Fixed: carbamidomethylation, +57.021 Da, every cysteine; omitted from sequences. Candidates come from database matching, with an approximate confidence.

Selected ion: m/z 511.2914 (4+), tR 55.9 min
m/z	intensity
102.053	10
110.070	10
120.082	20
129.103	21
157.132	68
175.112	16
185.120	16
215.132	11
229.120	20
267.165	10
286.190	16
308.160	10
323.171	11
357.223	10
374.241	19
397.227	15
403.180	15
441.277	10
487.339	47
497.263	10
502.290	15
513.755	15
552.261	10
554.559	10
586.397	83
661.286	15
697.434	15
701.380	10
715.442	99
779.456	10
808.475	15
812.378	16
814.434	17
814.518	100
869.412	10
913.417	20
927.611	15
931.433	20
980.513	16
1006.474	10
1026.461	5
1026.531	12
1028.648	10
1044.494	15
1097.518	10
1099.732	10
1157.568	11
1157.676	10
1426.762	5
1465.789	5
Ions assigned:
- y4, 487.339
- y5 +V, 586.397
- y6 +E, 715.442
- y7 +V, 814.518
- y8 +I, 927.611
- y9 +T, 1028.648
- b8, 814.434
- y2-NH3, 286.190
- y3-NH3, 357.223
- y6-H2O, 697.434
- a2, 157.132
- internal VE, 229.120
First choice: AIETKGVDEATIVEVIAKR (more likely than not); else AIETKGVDEATIVEVLAKR (less likely)
The sequence fits with Ile and with Leu.
Observed mass: 2041.136 Da

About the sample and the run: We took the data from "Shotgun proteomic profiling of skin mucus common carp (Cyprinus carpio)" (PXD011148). Sample organism: Cyprinus carpio. The sample: material: skin mucus; treatment: Ichthyophthirius multifiliis exposure by cohabitation; time: 1 day post-exposure; group: exposed 1 day. Proteolytic enzyme: trypsin. The peptides were measured on TripleTOF 5600.